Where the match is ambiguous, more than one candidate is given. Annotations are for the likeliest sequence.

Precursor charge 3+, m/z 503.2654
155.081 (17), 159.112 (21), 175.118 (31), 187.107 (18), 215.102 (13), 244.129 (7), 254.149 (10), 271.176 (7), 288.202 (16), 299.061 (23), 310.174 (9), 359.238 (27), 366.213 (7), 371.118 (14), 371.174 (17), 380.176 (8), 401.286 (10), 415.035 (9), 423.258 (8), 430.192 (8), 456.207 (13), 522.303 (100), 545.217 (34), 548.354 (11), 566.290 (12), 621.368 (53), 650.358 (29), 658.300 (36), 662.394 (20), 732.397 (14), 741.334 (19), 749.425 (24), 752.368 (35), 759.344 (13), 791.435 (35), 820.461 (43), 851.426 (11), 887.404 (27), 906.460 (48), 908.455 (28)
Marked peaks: y1 175.12, y2 288.20, y3 359.24, y4 522.30, y5 621.37, y6 749.43, b4 430.19, b5 545.22, b6 658.30, b7 759.34, b7++ 380.18, b8 887.40, y2-NH3 271.18, y6-NH3 732.40, b7-H2O 741.33, b7-H2O++ 371.17
Likeliest peptide: KGEDDLTQVYALR
Confidence in the match: 0.99
Close rivals: nothing close
Explained intensity: 49% | Residues whose order the peaks leave open: K1-D4

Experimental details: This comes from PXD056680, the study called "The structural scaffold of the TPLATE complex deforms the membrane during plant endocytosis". Organism of origin: Arabidopsis thaliana. The sample was digested using trypsin.